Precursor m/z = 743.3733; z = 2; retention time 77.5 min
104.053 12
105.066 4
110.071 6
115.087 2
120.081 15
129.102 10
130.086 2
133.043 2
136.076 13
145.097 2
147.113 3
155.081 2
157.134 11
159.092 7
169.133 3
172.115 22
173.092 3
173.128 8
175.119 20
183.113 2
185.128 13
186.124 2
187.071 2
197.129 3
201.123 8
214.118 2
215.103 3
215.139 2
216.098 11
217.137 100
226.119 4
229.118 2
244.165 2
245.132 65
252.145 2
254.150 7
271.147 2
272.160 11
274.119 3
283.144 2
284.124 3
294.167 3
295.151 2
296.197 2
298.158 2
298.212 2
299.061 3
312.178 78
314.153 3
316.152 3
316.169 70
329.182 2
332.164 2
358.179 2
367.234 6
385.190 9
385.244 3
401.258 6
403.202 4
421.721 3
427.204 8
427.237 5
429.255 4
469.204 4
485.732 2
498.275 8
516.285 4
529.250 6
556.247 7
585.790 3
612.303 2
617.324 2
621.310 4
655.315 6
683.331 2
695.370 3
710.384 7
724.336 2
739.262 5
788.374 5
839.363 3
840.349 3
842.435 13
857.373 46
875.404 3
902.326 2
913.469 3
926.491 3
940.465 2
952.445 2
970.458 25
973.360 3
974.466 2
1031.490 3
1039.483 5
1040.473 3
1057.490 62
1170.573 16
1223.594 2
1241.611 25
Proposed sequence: MIALSIDSVEDHR
Reliability: confident
Formula: C62H104N18O22S
Calculated mass: 1484.7293 Da
Error: +1.8 ppm
Share of listed intensity explained: 75%
Backbone bonds with an ion: 10 of 12
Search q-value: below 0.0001
Order not shown by the fragments: M1-I2, D7-S8
Peak identities:
ion	m/z
Imm-M	104.053
Imm-H	110.071
internal IA-CO	157.134
internal LS-CO	173.128
y1	175.119
internal LS-H2O	183.113
internal IA	185.128
internal LS	201.123
a2	217.137
internal ID	229.118
b2	245.132
internal ALS-H2O	254.150
internal ALS	272.160
y2-H2O	294.167
y2-NH3	295.151
b3-H2O	298.158
internal IAL	298.212
y2	312.178
internal SID	316.152
b3	316.169
internal IALS	385.244
a4	401.258
y3	427.204
b4	429.255
y8²⁺	485.732
b5-H2O	498.275
b5	516.285
y9²⁺	529.250
y4	556.247
y10²⁺	585.790
y11-H2O²⁺	612.303
y11²⁺	621.310
y5	655.315
y6-H2O	724.336
y7-H2O	839.363
y7-NH3	840.349
y7	857.373
y8-H2O	952.445
y8	970.458
y9-H2O	1039.483
y9-NH3	1040.473
y9	1057.490
y10	1170.573
y11-H2O	1223.594
y11	1241.611

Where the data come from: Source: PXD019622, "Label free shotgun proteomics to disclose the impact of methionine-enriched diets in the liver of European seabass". Sample: Dicentrarchus labrax. Sample details: material: liver; time: 85 days of feeding. Proteins were cut into peptides with trypsin. Recorded on Q Exactive.